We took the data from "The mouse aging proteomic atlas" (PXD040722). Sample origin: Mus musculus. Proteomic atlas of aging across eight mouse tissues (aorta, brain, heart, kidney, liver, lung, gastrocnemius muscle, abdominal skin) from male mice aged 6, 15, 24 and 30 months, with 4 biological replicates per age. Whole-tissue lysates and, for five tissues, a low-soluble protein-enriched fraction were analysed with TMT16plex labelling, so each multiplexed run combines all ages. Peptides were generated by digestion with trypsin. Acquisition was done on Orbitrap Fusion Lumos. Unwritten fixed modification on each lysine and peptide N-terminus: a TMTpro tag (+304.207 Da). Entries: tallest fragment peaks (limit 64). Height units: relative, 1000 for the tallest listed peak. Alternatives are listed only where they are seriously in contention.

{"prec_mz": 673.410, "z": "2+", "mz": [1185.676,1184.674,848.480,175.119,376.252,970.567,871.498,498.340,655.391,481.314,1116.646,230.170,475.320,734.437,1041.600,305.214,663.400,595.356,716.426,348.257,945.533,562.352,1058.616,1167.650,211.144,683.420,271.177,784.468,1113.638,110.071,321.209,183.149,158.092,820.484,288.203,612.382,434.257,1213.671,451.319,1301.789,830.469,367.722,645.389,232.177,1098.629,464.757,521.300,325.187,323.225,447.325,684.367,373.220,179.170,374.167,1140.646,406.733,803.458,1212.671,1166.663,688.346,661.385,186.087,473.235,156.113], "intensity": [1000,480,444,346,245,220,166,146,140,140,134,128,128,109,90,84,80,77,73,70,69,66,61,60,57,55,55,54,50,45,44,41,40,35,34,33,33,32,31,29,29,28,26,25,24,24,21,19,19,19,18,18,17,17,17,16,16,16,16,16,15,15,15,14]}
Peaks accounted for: y_1 +R (175.119), y_2 +L (288.203), y_4 +PL (498.340), y_5 +N (612.382), y_6 +A (683.420), y_7 +T (784.468), y_8 +S (871.498), y_9 +V (970.567), b_1 +A (376.252), b_2 +V (475.320), b_3 +S (562.352), b_4 +T (663.400), b_5 +A (734.437), b_6 +N (848.480), b_7 +P (945.533), b_8 +L (1058.616), y_1-NH3 (158.092), y_2-NH3 (271.177), y_4-NH3 (481.314), y_5-NH3 (595.356), b_4-H2O (645.389), b_5-H2O (716.426), b_6-H2O (830.469), a_1 (348.257), a_2 (447.325), a_6 (820.484), int. PL-CO (183.149), int. AN (186.087), int. PL (211.144), int. NPL (325.187), int. STAN (374.167), cleaved tag (305.214)
Possible identities:
1) AVSTANPLLR (confidence 99%)
PTMs: only the fixed ones
Calculated mass: 1344.8050 Da
Share of listed intensity explained: 54%
Measured neutral mass: 1344.805 Da
Residues the ladder does not order: none